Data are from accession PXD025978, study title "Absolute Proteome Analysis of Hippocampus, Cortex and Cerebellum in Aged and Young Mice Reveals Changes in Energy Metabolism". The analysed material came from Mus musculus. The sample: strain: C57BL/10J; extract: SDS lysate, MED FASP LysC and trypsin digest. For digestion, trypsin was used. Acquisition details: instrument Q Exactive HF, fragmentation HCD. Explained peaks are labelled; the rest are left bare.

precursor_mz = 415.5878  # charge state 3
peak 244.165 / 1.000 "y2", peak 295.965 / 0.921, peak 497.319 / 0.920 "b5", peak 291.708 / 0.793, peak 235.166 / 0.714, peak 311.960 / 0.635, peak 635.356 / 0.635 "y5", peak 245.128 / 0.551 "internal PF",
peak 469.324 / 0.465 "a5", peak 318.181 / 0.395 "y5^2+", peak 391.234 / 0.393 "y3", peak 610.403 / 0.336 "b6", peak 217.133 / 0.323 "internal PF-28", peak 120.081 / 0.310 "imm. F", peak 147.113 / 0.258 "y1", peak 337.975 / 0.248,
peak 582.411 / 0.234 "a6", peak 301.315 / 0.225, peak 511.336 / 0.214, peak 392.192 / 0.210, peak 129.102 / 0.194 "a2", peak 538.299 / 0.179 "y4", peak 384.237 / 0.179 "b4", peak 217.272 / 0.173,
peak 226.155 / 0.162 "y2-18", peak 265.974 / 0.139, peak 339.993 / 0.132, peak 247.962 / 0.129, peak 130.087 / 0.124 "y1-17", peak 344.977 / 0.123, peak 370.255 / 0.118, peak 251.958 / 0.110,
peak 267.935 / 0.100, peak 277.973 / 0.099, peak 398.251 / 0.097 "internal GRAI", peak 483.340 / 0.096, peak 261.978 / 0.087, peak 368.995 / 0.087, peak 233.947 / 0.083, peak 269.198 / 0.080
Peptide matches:
1) VGRAILPFFPK (prob. 99%)
Modifications: none
Chemical formula: C62H97N15O12
Calculated mass: 1243.7441 Da
Precursor error: -2.0 ppm
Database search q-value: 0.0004
Species: Mus musculus
Precursor neutral mass: 1243.742 Da
Stretches of unproven order: V1-A4